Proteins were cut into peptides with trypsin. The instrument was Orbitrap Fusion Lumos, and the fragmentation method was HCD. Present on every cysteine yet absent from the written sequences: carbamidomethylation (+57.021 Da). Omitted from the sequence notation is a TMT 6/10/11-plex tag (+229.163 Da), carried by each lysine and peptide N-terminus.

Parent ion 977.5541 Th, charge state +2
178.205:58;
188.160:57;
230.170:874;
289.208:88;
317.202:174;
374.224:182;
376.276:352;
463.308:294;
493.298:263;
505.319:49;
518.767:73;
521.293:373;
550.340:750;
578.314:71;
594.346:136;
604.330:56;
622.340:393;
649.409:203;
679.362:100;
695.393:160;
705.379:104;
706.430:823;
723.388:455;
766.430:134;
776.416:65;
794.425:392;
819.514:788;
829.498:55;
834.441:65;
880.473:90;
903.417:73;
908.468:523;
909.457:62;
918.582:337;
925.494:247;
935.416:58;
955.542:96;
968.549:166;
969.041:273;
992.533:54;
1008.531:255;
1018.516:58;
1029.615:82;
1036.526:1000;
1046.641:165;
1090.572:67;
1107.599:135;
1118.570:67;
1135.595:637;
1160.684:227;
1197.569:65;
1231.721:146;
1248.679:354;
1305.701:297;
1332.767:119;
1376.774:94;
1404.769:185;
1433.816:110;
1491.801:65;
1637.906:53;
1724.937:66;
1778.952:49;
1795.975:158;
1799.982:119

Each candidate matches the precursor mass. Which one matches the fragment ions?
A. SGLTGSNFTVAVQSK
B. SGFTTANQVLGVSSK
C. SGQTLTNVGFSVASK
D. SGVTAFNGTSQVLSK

(B)

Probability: 0.99
Matched peaks: cleaved tag 230.17 | a1+ 289.21 | b1+ 317.20 | b2+ 374.22 | y1+ 376.28 | y2+ 463.31 | a3+ 493.30 | b3+ 521.29 | y3+ 550.34 | a4+ 594.35 | b4-H2O+ 604.33 | b4+ 622.34 | y4+ 649.41 | a5+ 695.39 | b5-H2O+ 705.38 | y5+ 706.43 | b5+ 723.39 | a6+ 766.43 | b6-H2O+ 776.42 | b6+ 794.43 | y6+ 819.51 | a7+ 880.47 | b7+ 908.47 | y7+ 918.58 | precursor-H2O++ 968.55 | precursor-NH3++ 969.04 | a8+ 1008.53 | b8-H2O+ 1018.52 | y8-NH3+ 1029.62 | b8+ 1036.53 | y8+ 1046.64 | a9+ 1107.60 | b9-NH3+ 1118.57 | b9+ 1135.60 | y9+ 1160.68 | y10+ 1231.72 | b10+ 1248.68 | b11+ 1305.70 | y11+ 1332.77 | a12+ 1376.77 | b12+ 1404.77 | y12+ 1433.82 | b13+ 1491.80 | y14+ 1637.91